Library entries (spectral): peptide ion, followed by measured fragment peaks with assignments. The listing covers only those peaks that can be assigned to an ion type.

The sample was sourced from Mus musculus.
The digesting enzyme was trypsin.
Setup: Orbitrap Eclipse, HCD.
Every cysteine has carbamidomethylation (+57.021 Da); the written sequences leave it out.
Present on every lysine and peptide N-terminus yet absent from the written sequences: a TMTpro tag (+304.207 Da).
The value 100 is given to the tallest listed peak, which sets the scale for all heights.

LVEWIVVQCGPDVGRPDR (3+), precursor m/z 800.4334
- 1454.713	10 [y13]
- 1437.698	18 [y13-NH3]
- 1338.625	14 [y12-NH3]
- 1256.576	8 [y11]
- 1239.554	17 [y11-NH3]
- 1144.714	15 [b7 13C]
- 1143.707	12 [b7]
- 1044.641	26 [b6]
- 951.467	13 [y9-NH3]
- 945.573	57 [b5]
- 942.466	10 [y16++ 13C]
- 941.962	8 [y16++]
- 894.444	10 [y8-NH3]
- 877.944	19 [y15++ 13C]
- 877.442	12 [y15++]
- 832.489	86 [b4]
- 804.495	12 [a4]
- 794.761	11 [parent-NH3+++]
- 699.390	31 [y6]
- 682.365	16 [y6-NH3]
- 681.378	16 [y6-H2O]
- 678.329	12 [y12++]
- 646.409	100 [b3]
- 583.293	15 [y5-NH3]
- 528.281	8 [VEWI internal]
- 525.278	27 [PDVGR internal]
- 517.367	27 [b2]
- 484.749	9 [y9++]
- 418.299	44 [b1]
- 390.304	14 [a1]
- 387.199	34 [y3]
- 350.198	99 [y6++]
- 305.214	14 [whole tag]
- 270.108	8 [GPD internal]
- 175.119	50 [y1]
- 159.092	40 [imm(W)]
Posterior probability: 0.99

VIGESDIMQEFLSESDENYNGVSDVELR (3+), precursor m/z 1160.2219
- 1812.789	8 [y16]
- 1795.772	4 [y16-NH3]
- 1597.716	11 [y14 13C]
- 1596.722	7 [y14]
- 1509.680	3 [y13]
- 1406.715	7 [b10]
- 1395.656	8 [y12 13C]
- 1394.654	7 [y12]
- 1377.639	5 [y12-NH3]
- 1376.649	4 [y12-H2O]
- 1266.613	8 [y11 13C]
- 1265.613	7 [y11]
- 1152.574	8 [y10 13C]
- 1151.571	6 [y10]
- 1149.614	21 [b8]
- 1018.574	48 [b7]
- 990.581	4 [a7]
- 988.506	12 [y9]
- 971.481	4 [y9-NH3]
- 905.490	100 [b6]
- 887.478	4 [b6-H2O]
- 874.462	11 [y8]
- 790.465	4 [b5]
- 718.374	22 [y6]
- 703.432	19 [b4]
- 631.341	5 [y5]
- 574.389	9 [b3]
- 517.367	27 [b2]
- 516.314	30 [y4]
- 417.246	9 [y3]
- 404.283	41 [b1]
- 389.149	8 [MQE internal]
- 376.288	7 [a1]
- 305.215	7 [whole tag]
- 302.134	4 [VSD internal]
- 288.203	26 [y2]
- 271.176	4 [y2-NH3]
- 260.106	11 [MQ internal]
- 258.109	14 [QE internal]
- 240.098	6 [QE-H2O internal]
- 203.066	5 [SD internal]
- 201.123	4 [LS internal]
- 187.071	4 [GE internal]
- 175.119	18 [y1]
- 158.092	5 [y1-NH3]
- 120.081	7 [imm(F)]
Posterior probability: 0.99

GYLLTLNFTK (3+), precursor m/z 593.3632
- 852.512	18 [b5]
- 834.504	37 [b5-H2O]
- 813.478	11 [y4]
- 751.467	45 [b4]
- 723.472	11 [a4]
- 699.436	17 [y3]
- 638.383	100 [b3]
- 610.389	13 [a3]
- 552.368	63 [y2]
- 525.299	76 [b2]
- 497.304	7 [a2]
- 451.320	59 [y1]
- 362.236	12 [b1]
- 305.215	28 [whole tag]
- 228.135	7 [LN internal]
- 215.139	12 [LT internal]
- 197.129	9 [LT-H2O internal]
- 187.144	21 [LT-CO internal]
- 136.076	4 [imm(Y)]
- 120.081	40 [imm(F)]
Posterior probability: 0.99

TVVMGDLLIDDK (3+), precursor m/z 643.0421
- 1133.656	6 [b8]
- 1020.572	27 [b7]
- 992.577	3 [a7]
- 907.542	4 [y5]
- 907.488	100 [b6]
- 794.459	24 [y4]
- 792.461	3 [b5]
- 776.448	2 [y4-H2O]
- 735.440	10 [b4]
- 681.374	46 [y3]
- 604.399	50 [b3]
- 576.404	2 [a3]
- 566.347	19 [y2]
- 505.331	18 [b2]
- 451.320	23 [y1]
- 406.262	5 [b1]
- 403.165	2 [VMGD internal]
- 305.215	6 [whole tag]
- 304.096	13 [MGD internal]
- 229.118	2 [DL internal]
- 201.123	3 [DL-CO internal]
Posterior probability: 0.99

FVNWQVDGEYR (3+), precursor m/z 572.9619
- 1053.483	4 [y8 13C]
- 1052.480	3 [y8]
- 979.533	2 [b5]
- 866.401	17 [y7]
- 851.475	10 [b4]
- 849.376	19 [y7-NH3]
- 848.391	3 [y7-H2O]
- 823.480	7 [a4]
- 738.343	57 [y6]
- 665.395	100 [b3]
- 639.274	46 [y5]
- 637.400	10 [a3]
- 622.248	3 [y5-NH3]
- 551.352	43 [b2]
- 524.247	57 [y4]
- 523.357	6 [a2]
- 507.220	2 [y4-NH3]
- 452.284	64 [b1]
- 424.699	2 [y7-H2O++]
- 424.289	14 [a1]
- 401.167	2 [VDGE internal]
- 338.183	34 [y2]
- 321.156	12 [y2-NH3]
- 315.146	4 [WQ internal]
- 305.215	9 [whole tag]
- 302.099	6 [DGE internal]
- 301.130	2 [NW internal]
- 273.135	4 [NW-CO internal]
- 187.072	2 [GE internal]
- 175.119	13 [y1]
- 159.092	84 [imm(W)]
- 158.093	5 [y1-NH3]
- 136.076	8 [imm(Y)]
- 120.081	3 [imm(F)]
Posterior probability: 0.99